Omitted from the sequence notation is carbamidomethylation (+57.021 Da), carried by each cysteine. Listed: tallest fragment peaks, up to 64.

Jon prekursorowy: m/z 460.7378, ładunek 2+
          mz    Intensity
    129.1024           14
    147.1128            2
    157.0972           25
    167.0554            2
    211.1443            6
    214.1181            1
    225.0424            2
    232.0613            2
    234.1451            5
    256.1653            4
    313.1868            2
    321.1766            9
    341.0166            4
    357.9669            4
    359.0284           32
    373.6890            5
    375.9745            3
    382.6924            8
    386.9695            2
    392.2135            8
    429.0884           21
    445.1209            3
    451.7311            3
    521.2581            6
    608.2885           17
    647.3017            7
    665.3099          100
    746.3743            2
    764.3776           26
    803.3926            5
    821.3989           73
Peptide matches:
#1 VGVGSEASSK (0.99)
Chemical formula: C37H65N11O16; Calculated mass: 919.4611 Da; Error: -0.0 ppm; Share of listed intensity explained: 80%; Bonds covered: 9 of 9; Source protein: Cleavage and polyadenylation specificity factor subunit 6 (CPSF6, Q16630); Location: 129-138; Organism: Homo sapiens
Annotation: 129.10 a2 | 147.11 y1 | 157.10 b2 | 214.12 int. GVG | 234.15 y2 | 256.17 b3 | 313.19 b4 | 321.18 y3 | 373.69 y8-H2O++ | 382.69 y8++ | 392.21 y4 | 451.73 prec-H2O++ | 521.26 y5 | 608.29 y6 | 647.30 y7-H2O | 665.31 y7 | 746.37 y8-H2O | 764.38 y8 | 803.39 y9-H2O | 821.40 y9

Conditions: The sample derives from Homo sapiens. Tandem mass spectra were obtained by HCD.